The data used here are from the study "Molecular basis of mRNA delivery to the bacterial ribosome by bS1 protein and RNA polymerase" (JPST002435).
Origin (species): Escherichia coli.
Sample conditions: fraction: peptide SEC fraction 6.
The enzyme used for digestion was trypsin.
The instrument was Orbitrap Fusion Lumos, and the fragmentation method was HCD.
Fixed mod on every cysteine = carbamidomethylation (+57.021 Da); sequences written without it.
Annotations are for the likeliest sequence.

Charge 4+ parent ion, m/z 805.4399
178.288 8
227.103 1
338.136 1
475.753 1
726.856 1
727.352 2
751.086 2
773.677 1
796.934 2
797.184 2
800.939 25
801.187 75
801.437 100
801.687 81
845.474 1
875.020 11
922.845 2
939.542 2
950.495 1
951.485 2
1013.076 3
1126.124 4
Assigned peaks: no assignments
Proposed sequence: none found
Neutral mass: 3217.730 Da